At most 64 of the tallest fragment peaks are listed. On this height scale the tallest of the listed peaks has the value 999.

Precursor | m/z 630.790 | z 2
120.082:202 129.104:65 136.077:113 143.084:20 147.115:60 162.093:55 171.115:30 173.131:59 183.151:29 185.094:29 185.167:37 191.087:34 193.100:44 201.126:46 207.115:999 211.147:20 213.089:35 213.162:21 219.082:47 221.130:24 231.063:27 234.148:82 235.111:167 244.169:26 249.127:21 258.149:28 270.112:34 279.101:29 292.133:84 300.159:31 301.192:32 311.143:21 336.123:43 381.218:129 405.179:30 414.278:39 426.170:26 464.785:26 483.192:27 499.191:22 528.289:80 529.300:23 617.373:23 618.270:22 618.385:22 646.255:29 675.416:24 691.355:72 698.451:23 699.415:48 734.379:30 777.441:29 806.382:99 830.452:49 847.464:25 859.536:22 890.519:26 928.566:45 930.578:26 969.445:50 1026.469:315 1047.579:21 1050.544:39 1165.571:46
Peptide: SFGYDYFFSK
Conf.: 0.99
Modifications: none | Formula: C63H77N11O17 | Calculated mass: 1259.5499 Da | Share of listed intensity explained: 66% | Precursor neutral mass: 1259.565 Da
Ions assigned: immonium F (120.082) | y1-H2O (129.104) | immonium Y (136.077) | y1 (147.115) | a2 (207.115) | y2 (234.148) | b2 (235.111) | internal YD (279.101) | b3 (292.133) | internal YF (311.143) | internal GYD (336.123) | y3 (381.218) | internal DYF (426.170) | internal FGYD (483.192) | internal GYDY (499.191) | y4 (528.289) | y5 (691.355) | y6 (806.382) | y7 (969.445) | y8 (1026.469)

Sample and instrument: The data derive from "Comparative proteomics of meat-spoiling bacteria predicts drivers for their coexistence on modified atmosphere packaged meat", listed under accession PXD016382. Digestion enzyme: trypsin. Instrument and fragmentation method: Q Exactive HF-X, HCD.